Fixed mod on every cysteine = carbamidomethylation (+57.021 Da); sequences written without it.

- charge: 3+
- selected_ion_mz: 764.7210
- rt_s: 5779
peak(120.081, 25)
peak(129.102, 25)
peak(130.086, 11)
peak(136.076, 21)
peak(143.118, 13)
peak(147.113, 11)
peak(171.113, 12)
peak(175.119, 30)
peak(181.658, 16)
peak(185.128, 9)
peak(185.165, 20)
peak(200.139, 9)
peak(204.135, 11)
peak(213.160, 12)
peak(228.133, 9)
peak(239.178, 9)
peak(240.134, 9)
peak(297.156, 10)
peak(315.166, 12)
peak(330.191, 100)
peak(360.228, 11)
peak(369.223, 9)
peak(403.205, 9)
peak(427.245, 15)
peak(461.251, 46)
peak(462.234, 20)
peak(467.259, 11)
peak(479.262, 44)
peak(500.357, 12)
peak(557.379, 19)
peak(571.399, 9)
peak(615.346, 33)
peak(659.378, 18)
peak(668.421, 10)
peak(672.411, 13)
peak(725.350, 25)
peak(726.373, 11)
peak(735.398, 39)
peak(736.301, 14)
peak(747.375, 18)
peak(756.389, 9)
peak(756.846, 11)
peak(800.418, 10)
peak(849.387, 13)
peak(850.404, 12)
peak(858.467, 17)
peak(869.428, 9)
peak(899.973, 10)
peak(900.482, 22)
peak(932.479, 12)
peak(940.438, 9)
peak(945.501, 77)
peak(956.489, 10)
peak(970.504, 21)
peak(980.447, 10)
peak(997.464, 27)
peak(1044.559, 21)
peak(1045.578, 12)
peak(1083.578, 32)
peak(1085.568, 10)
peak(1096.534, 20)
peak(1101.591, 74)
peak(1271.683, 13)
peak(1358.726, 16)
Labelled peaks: 147.113 (y1 +K); 204.135 (y2 +G); 360.228 (y4 +GV); 615.346 (y7 +GPT); 228.133 (b3 +AGV); 315.166 (b4 +S); 129.102 (y1-H2O); 130.086 (y1-NH3); 858.467 (y9-NH3); 297.156 (b4-H2O); 200.139 (a3); 120.081 (imm(F))
Match: AGVSDPNRPTGAFM[+15.9949]FLGPTGVGK
Assignment confidence: very likely
Modifications: oxidation on M14; Formula: C101H158N28O31S; Theoretical neutral mass: 2291.1369 Da; Mass error: +1.9 ppm; Explained intensity: 15%; Bond coverage: 6 of 22; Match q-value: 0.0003; Protein match: Chaperone protein ClpB (clpB, P9WPD1); Organism: Mycobacterium tuberculosis
Probably mixed in: VASGLGVSADDLLGVR, 2+, precursor 764.92. Ions: 171.113 (b2); 175.119 (y1); 557.379 (y5); 945.501 (y9); 1101.591 (y11); 1358.726 (y14)

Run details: The sample is from Mycobacterium tuberculosis H37Rv. The proteins were cleaved with trypsin. MS/MS acquired on Orbitrap Eclipse.